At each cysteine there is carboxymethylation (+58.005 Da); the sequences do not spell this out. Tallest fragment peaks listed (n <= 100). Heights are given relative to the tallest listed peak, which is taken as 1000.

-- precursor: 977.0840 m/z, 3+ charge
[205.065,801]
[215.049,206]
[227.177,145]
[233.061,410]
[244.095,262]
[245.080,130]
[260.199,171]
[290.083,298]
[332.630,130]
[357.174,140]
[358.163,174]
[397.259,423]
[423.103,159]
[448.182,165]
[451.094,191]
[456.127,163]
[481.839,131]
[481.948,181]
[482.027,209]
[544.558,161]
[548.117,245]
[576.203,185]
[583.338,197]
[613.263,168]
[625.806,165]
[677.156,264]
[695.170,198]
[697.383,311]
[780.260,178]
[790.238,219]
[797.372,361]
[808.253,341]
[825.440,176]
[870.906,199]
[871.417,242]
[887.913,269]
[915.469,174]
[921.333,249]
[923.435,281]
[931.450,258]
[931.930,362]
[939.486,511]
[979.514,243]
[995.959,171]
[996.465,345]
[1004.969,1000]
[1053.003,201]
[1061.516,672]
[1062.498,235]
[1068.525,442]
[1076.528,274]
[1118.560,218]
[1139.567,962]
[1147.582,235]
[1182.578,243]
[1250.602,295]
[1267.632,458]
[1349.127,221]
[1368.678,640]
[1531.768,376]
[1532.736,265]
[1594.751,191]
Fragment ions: 260.199: y2 | 397.259: y3 | 583.338: y4 | 697.383: y5 | 825.440: y6 | 939.486: y7 | 1068.525: y8 | 1139.567: y9 | 1267.632: y10 | 1368.678: y11 | 887.913: y14(2+) | 1004.969: y16(2+) | 1061.516: y17(2+) | 1182.578: y19(2+) | 233.061: b2 | 290.083: b3 | 451.094: b4 | 695.170: b6 | 808.253: b7 | 921.333: b8 | 1250.602: y10-NH3 | 625.806: y10-NH3(2+) | 995.959: y16-H2O(2+) | 996.465: y16-NH3(2+) | 1053.003: y17-NH3(2+) | 215.049: b2-H2O | 548.117: b5-H2O | 677.156: b6-H2O | 790.238: b7-H2O | 205.065: a2 | 423.103: a4 | 780.260: a7 | 227.177: int LI | 244.095: int NE | 245.080: int DE | 358.163: int DEL
Match: CAGCDELIFSNEYTQAENQNWHLK - almost certain
Chemical formula: C125H181N33O45S2 | Calculated mass: 2928.2331 Da | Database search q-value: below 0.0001 | Protein match: Testin (Tes, P47226) | Protein positions: 303-326 | Protein's organism: Mus musculus | Precursor neutral mass: 2928.230 Da | Stretches of unproven order: C1-A2, F9-S10, N11-Y13, L23-K24

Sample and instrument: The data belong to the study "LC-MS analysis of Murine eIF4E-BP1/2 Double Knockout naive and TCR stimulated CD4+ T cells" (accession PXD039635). This sample is of Mus musculus origin. Experimental condition: material: CD4+ T cells. Digestion: trypsin. Instrument of acquisition: Orbitrap Fusion.